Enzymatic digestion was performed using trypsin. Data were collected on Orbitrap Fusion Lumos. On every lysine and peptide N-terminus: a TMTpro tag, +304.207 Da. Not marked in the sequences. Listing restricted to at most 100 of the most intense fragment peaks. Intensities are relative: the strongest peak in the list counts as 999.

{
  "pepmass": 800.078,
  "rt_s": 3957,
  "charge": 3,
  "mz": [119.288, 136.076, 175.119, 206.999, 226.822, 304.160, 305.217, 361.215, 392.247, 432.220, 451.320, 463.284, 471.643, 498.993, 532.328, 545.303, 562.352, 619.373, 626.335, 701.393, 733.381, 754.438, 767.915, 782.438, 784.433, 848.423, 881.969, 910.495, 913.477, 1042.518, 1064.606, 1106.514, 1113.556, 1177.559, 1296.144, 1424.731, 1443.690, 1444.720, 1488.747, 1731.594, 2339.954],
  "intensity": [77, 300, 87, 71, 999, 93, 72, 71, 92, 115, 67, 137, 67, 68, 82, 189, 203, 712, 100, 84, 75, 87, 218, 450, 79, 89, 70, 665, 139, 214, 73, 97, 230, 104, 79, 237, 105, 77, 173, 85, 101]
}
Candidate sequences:
1. SAVGYQPTLAEEM(+15.99)GVLQER (prob. 99%)
Formula: C97[13C]7H169N25[15N]2O35S; Intensity explained: 65%; Backbone bonds with an ion: 14 of 18; Measured neutral mass: 2397.212 Da
Peak labels: 136.076 is imm(Y), 175.119 is y1, 304.160 is y2, 305.217 is intact tag, 392.247 is b1, 432.220 is y3, 463.284 is b2, 545.303 is y4, 562.352 is b3, 619.373 is b4, 701.393 is y6, 754.438 is a5, 782.438 is b5, 784.433 is y7-CH4SO, 848.423 is y7, 910.495 is b6, 913.477 is y8-CH4SO, 1042.518 is y9-CH4SO, 1106.514 is y9, 1113.556 is y10-CH4SO, 1177.559 is y10, 1424.731 is y13-CH4SO, 1488.747 is y13